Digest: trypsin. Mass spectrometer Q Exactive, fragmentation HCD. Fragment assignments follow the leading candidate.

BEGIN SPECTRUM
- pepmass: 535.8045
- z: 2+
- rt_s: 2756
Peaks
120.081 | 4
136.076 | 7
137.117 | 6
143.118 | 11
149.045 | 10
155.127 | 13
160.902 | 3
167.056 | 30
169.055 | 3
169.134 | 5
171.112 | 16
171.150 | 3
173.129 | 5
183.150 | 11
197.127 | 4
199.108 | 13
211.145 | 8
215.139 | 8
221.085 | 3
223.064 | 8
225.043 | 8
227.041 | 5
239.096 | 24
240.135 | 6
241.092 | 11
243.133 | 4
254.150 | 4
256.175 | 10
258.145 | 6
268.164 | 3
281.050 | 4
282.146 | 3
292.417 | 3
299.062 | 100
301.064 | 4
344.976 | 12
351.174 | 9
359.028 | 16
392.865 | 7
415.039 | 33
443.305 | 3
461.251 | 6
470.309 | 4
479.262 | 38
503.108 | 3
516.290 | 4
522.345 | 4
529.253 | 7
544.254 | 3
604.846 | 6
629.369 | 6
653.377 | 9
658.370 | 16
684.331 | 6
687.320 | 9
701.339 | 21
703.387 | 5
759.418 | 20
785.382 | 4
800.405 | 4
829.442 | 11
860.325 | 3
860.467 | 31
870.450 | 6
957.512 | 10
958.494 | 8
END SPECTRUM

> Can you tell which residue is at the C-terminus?
Lysine (K)

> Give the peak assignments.
ion	m/z
y(1) +K(+8.01)	155.127
y(2) +T	256.175
y(4) +TI	470.309
y(6) +GM	658.370
y(7) +T	759.418
y(8) +T	860.467
y(9) +P	957.512
y(9)++	479.262
b(2) +LP	211.145
y(1)-H2O	137.117
a(2)	183.150

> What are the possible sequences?
LPTTGMTITK(+8.01)
Confidence: secure

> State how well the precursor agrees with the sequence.
Calc. m/z 535.8039, error +1.1 ppm.